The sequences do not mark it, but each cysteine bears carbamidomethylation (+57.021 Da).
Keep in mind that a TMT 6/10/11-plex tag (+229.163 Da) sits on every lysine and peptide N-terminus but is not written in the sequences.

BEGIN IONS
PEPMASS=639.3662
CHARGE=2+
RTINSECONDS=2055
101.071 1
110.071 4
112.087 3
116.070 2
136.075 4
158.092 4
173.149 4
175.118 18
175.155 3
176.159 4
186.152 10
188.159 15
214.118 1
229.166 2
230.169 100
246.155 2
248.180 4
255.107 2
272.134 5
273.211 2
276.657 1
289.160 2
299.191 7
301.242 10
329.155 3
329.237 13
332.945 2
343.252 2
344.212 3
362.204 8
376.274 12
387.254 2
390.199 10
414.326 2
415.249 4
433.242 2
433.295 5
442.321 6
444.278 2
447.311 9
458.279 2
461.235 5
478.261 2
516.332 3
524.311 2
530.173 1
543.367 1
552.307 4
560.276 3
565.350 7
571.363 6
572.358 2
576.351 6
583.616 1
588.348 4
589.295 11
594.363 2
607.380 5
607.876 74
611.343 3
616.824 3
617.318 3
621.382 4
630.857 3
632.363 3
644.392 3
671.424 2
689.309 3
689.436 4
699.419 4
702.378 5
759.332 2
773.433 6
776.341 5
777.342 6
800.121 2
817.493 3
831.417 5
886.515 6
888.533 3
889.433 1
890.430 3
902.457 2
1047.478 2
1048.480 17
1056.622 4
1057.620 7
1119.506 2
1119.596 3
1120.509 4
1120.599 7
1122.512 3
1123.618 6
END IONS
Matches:
* CAQIEAK (99%)
Formula: C49[13C]8H98N12[15N]2O16S; Theoretical neutral mass: 1276.7215 Da; Precursor mass error: -2.9 ppm; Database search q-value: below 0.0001; Taxon: Mus musculus; Neutral mass: 1276.718 Da
Fragment annotation: 101.071 imm. Q | 230.169 tag ion | 362.204 a1 | 376.274 y1 | 390.199 b1 | 433.242 a2 | 447.311 y2 | 461.235 b2 | 576.351 y3 | 589.295 b3 | 630.857 prec-NH3++ | 671.424 y4-H2O | 689.436 y4 | 702.378 b4 | 817.493 y5 | 831.417 b5 | 888.533 y6 | 902.457 b6

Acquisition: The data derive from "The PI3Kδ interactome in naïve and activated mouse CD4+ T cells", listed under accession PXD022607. The sample derives from Mus musculus. Conditions of this sample: material: CD4+ T cell blasts; extract: streptavidin affinity purification; mixed: p110δ-AviTag vs control pull-down, unstimulated vs TCR-stimulated. The proteins had been digested by trypsin. The instrument was Q Exactive Plus, and the fragmentation method was HCD.